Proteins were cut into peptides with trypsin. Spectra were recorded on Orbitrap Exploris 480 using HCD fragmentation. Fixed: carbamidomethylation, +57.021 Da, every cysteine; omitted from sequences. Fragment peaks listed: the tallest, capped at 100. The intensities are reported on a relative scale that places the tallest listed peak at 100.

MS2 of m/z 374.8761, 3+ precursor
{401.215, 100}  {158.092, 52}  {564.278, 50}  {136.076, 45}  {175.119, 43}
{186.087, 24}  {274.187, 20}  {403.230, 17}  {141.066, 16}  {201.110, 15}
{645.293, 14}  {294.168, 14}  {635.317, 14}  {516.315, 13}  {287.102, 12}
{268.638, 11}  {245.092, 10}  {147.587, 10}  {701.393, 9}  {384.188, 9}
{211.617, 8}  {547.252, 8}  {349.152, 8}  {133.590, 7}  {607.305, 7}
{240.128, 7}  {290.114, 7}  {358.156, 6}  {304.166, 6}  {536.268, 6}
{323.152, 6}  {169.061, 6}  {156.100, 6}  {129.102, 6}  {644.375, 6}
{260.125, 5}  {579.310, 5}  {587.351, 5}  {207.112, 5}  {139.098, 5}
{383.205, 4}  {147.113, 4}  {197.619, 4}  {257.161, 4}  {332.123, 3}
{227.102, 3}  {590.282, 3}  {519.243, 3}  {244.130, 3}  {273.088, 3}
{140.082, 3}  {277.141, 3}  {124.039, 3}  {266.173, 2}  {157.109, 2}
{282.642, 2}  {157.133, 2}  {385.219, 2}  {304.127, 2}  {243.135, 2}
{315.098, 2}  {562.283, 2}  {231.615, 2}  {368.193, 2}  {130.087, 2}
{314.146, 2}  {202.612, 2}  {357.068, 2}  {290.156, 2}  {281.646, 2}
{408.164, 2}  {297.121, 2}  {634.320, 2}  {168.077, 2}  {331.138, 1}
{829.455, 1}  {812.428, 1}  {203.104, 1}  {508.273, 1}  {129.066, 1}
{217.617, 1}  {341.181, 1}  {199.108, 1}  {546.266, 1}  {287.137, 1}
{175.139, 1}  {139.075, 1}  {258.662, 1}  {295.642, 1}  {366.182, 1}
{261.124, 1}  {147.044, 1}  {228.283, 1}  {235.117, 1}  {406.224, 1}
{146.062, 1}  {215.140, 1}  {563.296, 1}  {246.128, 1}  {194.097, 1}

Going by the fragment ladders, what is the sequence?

The precursor ion at m/z 374.8761 carries charge 3+, so its neutral mass is 1121.606 Da.

In the y series, reading runs from the C-terminus and begins at water plus a proton (19.018):
y1 175.119: +156.101 = R
y2 274.187: +99.068 = V
y3 403.230: +129.043 = E
y4 516.315: +113.085 = L/I
y5 587.351: +71.036 = A
y6 644.375: +57.024 = G
y7 701.393: +57.018 = G
y8 829.455: +128.062 = Q
Mass difference, last y ion to MH+: 293.16 = a mass that would fit H + R

The b ions, taken from the N-terminus, build up from a proton (1.007):
b2 294.168: +293.161 = a mass that would fit H + R
b 536.268: +242.100 = a mass that would fit N + Q
b 607.305: +71.037 = A

These singly charged ions give only part of the sequence: [gap 293.161]QGGALEVR. Mass does not tell L from I, so L stands for either.

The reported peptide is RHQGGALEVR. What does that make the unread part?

RH weighs 293.160, for the gap of 293.161.
Its calculated mass is 1121.605 Da, and the precursor gives 1121.606.

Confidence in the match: 99%
Fragment annotation: 139.075 [b2-NH3 2+], 147.587 [b2 2+], 157.109 [y1-H2O], 158.092 [y1-NH3], 175.119 [y1], 186.087 [int. GGA], 202.612 [b3-H2O 2+], 203.104 [b3-NH3 2+], 211.617 [b3 2+], 231.615 [b4-NH3 2+], 240.128 [b4 2+], 257.161 [y2-NH3], 258.662 [y4 2+], 260.125 [b5-NH3 2+], 266.173 [a2], 268.638 [b5 2+], 274.187 [y2], 277.141 [b2-NH3], 294.168 [b2], 295.642 [b6-NH3 2+], 314.146 [int. QGGA], 385.219 [y3-H2O], 403.230 [y3], 406.224 [y8-H2O 2+], 508.273 [a5], 516.315 [y4], 519.243 [b5-NH3], 536.268 [b5], 579.310 [a6], 587.351 [y5], 590.282 [b6-NH3], 607.305 [b6], 644.375 [y6], 701.393 [y7], 812.428 [y8-NH3], 829.455 [y8]